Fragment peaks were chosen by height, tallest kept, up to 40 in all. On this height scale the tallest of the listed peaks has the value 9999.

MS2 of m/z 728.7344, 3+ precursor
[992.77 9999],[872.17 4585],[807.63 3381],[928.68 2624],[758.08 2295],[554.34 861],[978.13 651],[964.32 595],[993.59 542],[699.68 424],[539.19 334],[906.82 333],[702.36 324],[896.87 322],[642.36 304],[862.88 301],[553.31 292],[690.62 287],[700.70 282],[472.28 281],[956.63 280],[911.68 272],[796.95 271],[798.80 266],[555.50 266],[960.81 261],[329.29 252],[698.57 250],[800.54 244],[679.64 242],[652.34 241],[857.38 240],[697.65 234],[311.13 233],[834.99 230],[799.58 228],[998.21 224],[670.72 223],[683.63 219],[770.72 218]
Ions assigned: y(5) 554.34, y(14)(2+) 758.08, y(15)(2+) 807.63, y(16)(2+) 872.17, y(17)(2+) 928.68, y(19)(2+) 992.77, b(4) 329.29, b(4)-H2O 311.13, b(6)-H2O 553.31, b(7)-H2O 652.34, y(5) M+1 555.50
Peptide call: SIGALEVAC[Carbamidomethyl]GIVM[Oxidation]TLVPGRPK
Match confidence: strong
Molecular formula: C95H166N26O28S2
Calculated mass: 2183.1806 Da
Explained intensity: 74%
Cleavages seen: 6 of 20
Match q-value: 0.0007
Observed mass: 2183.181 Da
Residues the ladder does not order: S1-I2, G3-A4, A8-V16, P17-K21

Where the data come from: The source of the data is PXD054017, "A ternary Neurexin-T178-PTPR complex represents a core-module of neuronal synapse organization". The study's record names Mus musculus and Rattus norvegicus. Recorded for this sample: material: brain membrane fraction; treatment: affinity purification with anti-GBRA1; method: Orbitrap Elite, CID top10. Protease: trypsin. The fragment scans are low resolution (about ±0.5 m/z).